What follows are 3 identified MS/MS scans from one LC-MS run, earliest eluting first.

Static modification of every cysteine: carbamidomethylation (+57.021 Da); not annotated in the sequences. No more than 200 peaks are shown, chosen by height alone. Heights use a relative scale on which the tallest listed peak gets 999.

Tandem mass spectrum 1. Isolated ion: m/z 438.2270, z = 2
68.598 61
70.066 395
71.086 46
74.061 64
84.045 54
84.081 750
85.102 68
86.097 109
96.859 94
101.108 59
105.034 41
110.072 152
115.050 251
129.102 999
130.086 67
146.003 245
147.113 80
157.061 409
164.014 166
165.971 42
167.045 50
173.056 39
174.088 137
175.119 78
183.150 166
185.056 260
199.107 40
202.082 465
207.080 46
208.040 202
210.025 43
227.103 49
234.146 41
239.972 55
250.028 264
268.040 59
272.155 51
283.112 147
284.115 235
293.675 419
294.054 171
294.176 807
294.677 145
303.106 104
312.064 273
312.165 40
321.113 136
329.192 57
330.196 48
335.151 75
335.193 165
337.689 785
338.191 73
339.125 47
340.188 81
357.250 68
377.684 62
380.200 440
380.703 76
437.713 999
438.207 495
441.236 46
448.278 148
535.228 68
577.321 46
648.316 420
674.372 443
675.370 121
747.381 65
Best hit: SNPELTSK (99%)
Fragment matches:
- y1, 147.113
- y2, 234.146
- y3, 335.193
- y4, 448.278
- y5, 577.321
- y6, 674.372
- y6^2+, 337.689
- b2, 202.082
- y1-H2O, 129.102
- y1-NH3, 130.086
- b2-NH3, 185.056
- a2, 174.088
- int(PEL), 340.188
- int(PELT), 441.236
- Imm-P, 70.066
- Imm-T, 74.061
- Imm-E-H2O, 84.045
- Imm-K-NH3, 84.081
- Imm-L/I, 86.097
- Imm-K, 101.108
- y6^2+ isotope, 338.191
- y6 isotope, 675.370

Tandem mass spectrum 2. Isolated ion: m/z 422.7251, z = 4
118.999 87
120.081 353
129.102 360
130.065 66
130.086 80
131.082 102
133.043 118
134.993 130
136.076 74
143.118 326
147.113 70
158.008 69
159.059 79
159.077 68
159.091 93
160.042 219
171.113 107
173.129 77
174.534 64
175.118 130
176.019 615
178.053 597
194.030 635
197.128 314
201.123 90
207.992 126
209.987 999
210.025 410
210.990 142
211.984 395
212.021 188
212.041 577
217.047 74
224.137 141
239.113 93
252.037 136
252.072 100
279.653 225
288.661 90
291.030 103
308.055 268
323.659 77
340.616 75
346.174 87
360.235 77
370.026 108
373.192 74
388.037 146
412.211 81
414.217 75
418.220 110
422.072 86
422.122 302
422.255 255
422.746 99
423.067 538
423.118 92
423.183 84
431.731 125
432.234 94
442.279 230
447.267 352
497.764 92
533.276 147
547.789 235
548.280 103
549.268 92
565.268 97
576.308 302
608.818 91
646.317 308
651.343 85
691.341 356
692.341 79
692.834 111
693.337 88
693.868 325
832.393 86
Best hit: QLLTHGFTVDESGRK (90%)
Fragment matches:
- y1, 147.113
- y3, 360.235
- y4, 447.267
- y4^2+, 224.137
- y5, 576.308
- y5^2+, 288.661
- y6, 691.341
- y6^2+, 346.174
- y10^2+, 548.280
- y1-H2O, 129.102
- y1-NH3, 130.086
- y5-H2O^2+, 279.653
- b10-H2O^2+, 547.789
- p-H2O^4+, 418.220
- Imm-F, 120.081
- y6 isotope, 692.341

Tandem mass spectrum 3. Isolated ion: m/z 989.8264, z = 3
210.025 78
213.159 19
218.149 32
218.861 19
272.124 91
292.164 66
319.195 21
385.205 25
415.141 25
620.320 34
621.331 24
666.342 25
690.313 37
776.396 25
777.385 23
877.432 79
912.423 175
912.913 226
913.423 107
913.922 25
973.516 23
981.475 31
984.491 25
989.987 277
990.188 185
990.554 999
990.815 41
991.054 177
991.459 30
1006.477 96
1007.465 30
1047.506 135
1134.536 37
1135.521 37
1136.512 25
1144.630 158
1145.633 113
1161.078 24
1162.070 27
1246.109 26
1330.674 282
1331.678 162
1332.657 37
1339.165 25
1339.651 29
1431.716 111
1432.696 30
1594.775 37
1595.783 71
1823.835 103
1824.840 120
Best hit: YKGQGLEVLGVPSDDFKQEAADTAETAK (90%)
Fragment matches:
- y2, 218.149
- y3, 319.195
- y6, 620.320
- y9, 877.432
- y10, 1006.477
- y11, 1134.536
- y17, 1823.835
- y17^2+, 912.423
- y22^2+, 1161.078
- y24^2+, 1246.109
- b2, 292.164
- b7, 776.396
- b11, 1144.630
- y19-H2O^2+, 981.475
- int(EAA), 272.124
- int(PSDDFK), 690.313
- b11 isotope, 1145.633
- y17 isotope, 1824.840

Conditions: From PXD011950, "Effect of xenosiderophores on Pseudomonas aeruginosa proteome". The sample was prepared from Pseudomonas aeruginosa PAO1. Sample details: strain: PAO1; material: cell lysate; medium: iron-starvation medium. Digestion protease: trypsin. Data acquired on Q Exactive.